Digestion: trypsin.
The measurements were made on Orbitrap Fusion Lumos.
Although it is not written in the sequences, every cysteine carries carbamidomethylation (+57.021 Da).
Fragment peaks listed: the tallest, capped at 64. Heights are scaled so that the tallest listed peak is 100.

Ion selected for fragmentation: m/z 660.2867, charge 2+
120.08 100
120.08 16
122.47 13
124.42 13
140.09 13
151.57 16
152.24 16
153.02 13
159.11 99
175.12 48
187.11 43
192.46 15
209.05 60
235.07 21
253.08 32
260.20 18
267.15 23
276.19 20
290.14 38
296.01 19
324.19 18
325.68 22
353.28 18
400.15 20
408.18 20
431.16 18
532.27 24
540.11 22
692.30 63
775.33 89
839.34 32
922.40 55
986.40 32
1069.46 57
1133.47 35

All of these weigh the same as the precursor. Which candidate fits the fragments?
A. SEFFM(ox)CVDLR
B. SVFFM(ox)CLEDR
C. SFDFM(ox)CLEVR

Answer: B
How many b and y ions match? 1 for A, 8 for B and 1 for C.

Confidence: 0.99
Annotation: 120.08 is imm. F | 159.11 is a2 | 175.12 is y1 | 187.11 is b2 | 290.14 is y2 | 532.27 is y4 | 692.30 is y5 | 775.33 is y6-CH4SO | 839.34 is y6 | 922.40 is y7-CH4SO | 986.40 is y7 | 1069.46 is y8-CH4SO | 1133.47 is y8